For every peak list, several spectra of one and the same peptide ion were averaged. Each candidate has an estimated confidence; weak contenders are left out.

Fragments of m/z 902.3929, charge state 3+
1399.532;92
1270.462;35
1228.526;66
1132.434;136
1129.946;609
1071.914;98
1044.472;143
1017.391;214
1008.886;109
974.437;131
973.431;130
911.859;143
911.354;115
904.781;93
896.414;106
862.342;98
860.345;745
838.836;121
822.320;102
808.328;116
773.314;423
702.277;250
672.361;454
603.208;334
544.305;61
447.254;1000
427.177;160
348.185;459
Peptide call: AYLVPGAPDPSADC[Carbamidomethyl]C[Carbamidomethyl]SALSAVSHEC[Carbamidomethyl]A
Probability: 90%
Theoretical neutral mass: 2704.1567 Da | Intensity explained: 81% | Cleavages seen: 12 of 25 | Order not fixed by the main ion series: A1-L3, G6-A7, P8-D9, P10-S16, S22-E24, C25-A26
Assignments: 348.185 = b3 | 447.254 = b4 | 544.305 = b5 | 603.208 = y5 | 672.361 = b7 | 702.277 = y6 | 773.314 = y7 | 860.345 = y8 | 911.354 = y17^2+ | 911.859 = y17^2+ M+1 | 973.431 = y9 | 974.437 = y9 M+1 | 1017.391 = y19^2+ | 1044.472 = y10 | 1129.946 = y22^2+ | 1228.526 = b24^2+

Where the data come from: This one is from Zea mays. Fragmentation technique: CID.